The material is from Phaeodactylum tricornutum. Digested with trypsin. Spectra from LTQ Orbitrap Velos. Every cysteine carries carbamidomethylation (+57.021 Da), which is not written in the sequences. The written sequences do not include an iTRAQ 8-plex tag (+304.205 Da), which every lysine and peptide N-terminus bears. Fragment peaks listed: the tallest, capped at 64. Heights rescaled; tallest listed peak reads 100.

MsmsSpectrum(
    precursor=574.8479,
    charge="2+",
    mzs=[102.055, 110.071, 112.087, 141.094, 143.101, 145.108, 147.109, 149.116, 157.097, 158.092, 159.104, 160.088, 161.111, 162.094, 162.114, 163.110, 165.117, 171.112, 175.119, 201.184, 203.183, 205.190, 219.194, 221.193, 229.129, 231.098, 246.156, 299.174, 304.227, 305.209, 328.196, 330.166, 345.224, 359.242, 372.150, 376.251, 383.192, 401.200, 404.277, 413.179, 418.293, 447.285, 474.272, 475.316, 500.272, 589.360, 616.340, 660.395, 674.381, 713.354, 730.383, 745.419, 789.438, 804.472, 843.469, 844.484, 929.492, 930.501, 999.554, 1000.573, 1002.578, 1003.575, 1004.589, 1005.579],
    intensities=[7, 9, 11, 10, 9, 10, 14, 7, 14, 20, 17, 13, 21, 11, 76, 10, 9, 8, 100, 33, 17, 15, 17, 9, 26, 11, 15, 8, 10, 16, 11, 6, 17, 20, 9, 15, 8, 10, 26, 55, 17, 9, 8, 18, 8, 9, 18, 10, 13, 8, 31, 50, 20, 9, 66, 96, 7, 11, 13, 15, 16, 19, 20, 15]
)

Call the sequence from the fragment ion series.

The 2+ precursor ion, m/z 574.8479, has neutral mass 1147.681 Da.

The y series is read from the C-terminus and starts from water plus a proton (19.018):
y1 175.119: +156.101 = R
y2 246.156: +71.037 = A
y3 345.224: +99.068 = V
y4 474.272: +129.048 = E
y6 674.381: +200.109 = possibly L/I + S, or T + V
y7 745.419: +71.038 = A
From the end of the y ladder to the whole peptide (MH+): 403.27 = V with the terminal +304.21

We read the b series from the N-terminus, starting from a proton (1.007):
b1 404.277: +403.270 = V with the terminal +304.21
b2 475.316: +71.039 = A
b(n) 804.472: +329.156 = residues not identified by this step
End of the b ladder to MH+ - H2O: 326.21 = residues not identified by this step

So far the sequence reads VA{200.109}EVAR, with masses in place of the unread parts.

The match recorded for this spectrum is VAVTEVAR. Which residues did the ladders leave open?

VT weighs 200.116, for the gap of 200.109.
Calculated mass 1147.687 Da; observed 1147.681 Da.

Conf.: secure
Peak assignments:
mz,ion
102.055,E immonium
112.087,R-NH3 immonium
158.092,y1-NH3
175.119,y1
229.129,y2-NH3
246.156,y2
328.196,y3-NH3
330.166,int. VTE
345.224,y3
401.200,int. AVTE
404.277,b1
474.272,y4
475.316,b2
674.381,y6
745.419,y7
804.472,b5